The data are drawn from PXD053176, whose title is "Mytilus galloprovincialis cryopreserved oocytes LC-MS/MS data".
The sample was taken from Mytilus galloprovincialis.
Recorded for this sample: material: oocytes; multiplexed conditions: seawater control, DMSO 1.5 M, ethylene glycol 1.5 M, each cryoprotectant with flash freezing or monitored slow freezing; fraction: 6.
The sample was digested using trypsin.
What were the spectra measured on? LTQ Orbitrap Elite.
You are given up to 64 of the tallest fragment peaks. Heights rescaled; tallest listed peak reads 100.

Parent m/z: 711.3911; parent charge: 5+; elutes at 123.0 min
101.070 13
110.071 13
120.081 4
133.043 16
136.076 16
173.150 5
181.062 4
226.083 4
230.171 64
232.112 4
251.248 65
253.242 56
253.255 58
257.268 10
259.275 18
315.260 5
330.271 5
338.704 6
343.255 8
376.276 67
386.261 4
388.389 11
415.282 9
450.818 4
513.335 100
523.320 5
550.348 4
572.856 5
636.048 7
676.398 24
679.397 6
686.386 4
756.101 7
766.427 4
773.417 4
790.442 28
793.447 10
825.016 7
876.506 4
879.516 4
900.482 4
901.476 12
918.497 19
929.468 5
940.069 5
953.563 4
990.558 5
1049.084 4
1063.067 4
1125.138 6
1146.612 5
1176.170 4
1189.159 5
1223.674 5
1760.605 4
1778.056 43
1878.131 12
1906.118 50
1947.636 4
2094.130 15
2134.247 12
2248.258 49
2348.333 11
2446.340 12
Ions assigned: y_1 376.276; y_2 513.335; y_3 676.398; y_3(2+) 338.704; y_4 790.442; y_5 918.497; b_1 343.255; b_3(2+) 415.282; b_6(2+) 572.856; b_8(2+) 825.016; b_8(3+) 550.348; b_9 1778.056; b_10 1906.118; b_10(2+) 953.563; b_10(3+) 636.048; b_12 2134.247; b_13 2248.258; y_4-NH3 773.417; y_5-NH3 901.476; a_1 315.260; a_10 1878.131; imm(Q) 101.070; imm(H) 110.071; imm(F) 120.081; imm(C(cam)) 133.043; imm(Y) 136.076; cleaved tag 230.171
Best hit: [+229.1629]-IK[+229.1629]EVSEK[+229.1629]FEQIDNQC[+57.0215]VQNYHK[+229.1629]
Confidence in the match: almost certain
Mods: a TMT 6/10/11-plex tag on the N-terminus, a TMT 6/10/11-plex tag on K2, a TMT 6/10/11-plex tag on K7, carbamidomethylation on C15 and a TMT 6/10/11-plex tag on K21 | Formula: C146[13C]16H258N36[15N]4O46S | Calculated mass: 3551.9218 Da | Intensity explained: 61% | Bonds covered: 13 of 20 | From protein: Hemicentin (MGAL_10B080493, A0A8B6D6P0) | Location: 1828-1848 | Protein's organism: Mytilus galloprovincialis | Precursor neutral mass: 3551.919 Da